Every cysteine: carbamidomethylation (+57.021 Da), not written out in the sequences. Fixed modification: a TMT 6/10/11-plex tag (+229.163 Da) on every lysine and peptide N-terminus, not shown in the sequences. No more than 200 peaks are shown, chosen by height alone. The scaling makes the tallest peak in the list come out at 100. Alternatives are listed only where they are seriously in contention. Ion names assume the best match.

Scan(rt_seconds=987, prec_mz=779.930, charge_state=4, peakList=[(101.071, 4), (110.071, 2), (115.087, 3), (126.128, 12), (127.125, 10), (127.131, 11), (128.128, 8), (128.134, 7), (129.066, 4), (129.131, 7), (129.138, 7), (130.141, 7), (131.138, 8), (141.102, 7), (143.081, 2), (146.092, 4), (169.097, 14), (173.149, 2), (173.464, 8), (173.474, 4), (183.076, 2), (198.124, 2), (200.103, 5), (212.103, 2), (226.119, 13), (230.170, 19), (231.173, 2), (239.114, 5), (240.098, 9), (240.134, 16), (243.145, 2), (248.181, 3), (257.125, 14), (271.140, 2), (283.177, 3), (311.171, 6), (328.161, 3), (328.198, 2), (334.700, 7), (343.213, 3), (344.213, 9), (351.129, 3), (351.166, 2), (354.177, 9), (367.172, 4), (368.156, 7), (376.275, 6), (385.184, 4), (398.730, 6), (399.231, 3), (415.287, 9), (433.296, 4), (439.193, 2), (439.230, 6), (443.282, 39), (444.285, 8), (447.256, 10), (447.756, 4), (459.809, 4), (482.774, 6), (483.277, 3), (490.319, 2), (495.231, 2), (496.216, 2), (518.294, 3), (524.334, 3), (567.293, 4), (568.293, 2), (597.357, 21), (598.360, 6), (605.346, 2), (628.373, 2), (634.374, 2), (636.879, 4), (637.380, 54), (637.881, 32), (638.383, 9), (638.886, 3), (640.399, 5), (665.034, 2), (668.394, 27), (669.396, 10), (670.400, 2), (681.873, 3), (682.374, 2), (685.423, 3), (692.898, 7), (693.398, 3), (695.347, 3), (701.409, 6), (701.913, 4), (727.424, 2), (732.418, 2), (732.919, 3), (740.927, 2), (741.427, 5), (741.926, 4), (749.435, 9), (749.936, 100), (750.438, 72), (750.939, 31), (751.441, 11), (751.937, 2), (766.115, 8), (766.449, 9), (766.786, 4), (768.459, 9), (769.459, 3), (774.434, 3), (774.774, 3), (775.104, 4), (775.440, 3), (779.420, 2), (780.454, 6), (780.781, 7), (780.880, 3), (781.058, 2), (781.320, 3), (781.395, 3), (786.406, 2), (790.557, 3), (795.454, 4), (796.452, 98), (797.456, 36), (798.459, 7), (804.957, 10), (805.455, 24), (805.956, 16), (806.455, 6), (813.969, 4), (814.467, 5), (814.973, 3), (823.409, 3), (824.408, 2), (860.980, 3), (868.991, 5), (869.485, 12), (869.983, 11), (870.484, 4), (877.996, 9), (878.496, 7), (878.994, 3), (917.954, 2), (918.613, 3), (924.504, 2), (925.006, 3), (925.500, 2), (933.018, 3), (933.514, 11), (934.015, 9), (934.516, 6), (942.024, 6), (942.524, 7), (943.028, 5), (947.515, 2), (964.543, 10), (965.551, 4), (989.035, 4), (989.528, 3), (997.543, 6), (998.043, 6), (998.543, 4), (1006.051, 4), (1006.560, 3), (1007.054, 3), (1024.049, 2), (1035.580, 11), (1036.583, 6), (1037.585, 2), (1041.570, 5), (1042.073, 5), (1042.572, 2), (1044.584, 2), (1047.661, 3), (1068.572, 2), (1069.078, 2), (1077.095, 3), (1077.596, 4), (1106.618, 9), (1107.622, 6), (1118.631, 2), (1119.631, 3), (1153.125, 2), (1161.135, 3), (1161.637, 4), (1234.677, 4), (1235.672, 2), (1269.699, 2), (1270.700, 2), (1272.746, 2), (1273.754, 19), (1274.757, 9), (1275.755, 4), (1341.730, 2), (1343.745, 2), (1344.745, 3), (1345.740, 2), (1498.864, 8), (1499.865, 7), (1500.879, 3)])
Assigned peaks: no assignments
Possible peptides: unidentified

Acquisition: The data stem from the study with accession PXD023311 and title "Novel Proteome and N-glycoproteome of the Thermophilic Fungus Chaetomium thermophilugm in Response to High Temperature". Taxonomy: Thermochaetoides thermophila. Protease: trypsin. For these measurements the instrument was Q Exactive Plus and fragmentation was done by HCD.